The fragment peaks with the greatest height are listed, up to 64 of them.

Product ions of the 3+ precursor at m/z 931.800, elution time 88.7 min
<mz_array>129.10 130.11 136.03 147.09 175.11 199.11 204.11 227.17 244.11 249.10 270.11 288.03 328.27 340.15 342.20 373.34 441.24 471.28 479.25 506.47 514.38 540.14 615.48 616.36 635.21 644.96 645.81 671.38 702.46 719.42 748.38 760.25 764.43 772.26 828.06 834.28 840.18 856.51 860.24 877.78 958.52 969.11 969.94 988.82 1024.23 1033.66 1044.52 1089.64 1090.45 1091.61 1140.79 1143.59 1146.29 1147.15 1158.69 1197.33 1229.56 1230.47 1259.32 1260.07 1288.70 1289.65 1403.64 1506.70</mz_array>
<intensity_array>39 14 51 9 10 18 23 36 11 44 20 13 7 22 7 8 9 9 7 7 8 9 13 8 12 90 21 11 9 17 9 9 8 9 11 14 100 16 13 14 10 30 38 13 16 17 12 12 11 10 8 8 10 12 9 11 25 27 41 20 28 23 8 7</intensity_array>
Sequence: YLPELMAEKDSLDPSFTHAMSLLGK (prob. 99%)
PTMs: none
Formula: C125H197N29O39S2
Calculated monoisotopic mass: 2792.3765 Da
Matched intensity: 53%
Bonds covered: 14 of 24
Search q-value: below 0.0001
Neutral mass: 2792.378 Da
Order not fixed by the main ion series: Y1-L2, P3-E4, E8-K9, D10-S11, P14-F16, A19-L23
Fragment ions:
  129.10 y1-18
  136.03 imm(Y)
  147.09 y1
  204.11 y2
  249.10 a2
  479.25 y9^2
  506.47 y14^3
  644.96 y12^2
  702.46 y13^2 or y7-17
  719.42 y7
  764.43 y21^3
  840.18 y23^3
  856.51 y8
  860.24 y16^2
  969.94 b17^2
  988.82 y18^2
  1024.23 y19^2
  1089.64 y20^2
  1146.29 y21^2
  1259.32 y23^2
  1288.70 y12
  1289.65 y12 iso1
  1403.64 y13

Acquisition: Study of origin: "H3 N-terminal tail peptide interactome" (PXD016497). Origin (species): Xenopus laevis. Sample details: material: egg extract; extract: biotinylated H3.3 N-terminal tail peptide pull-down, streptavidin beads. The digesting enzyme was trypsin. Setup: Orbitrap Fusion, HCD. The fragment scans are low resolution (about ±0.5 m/z).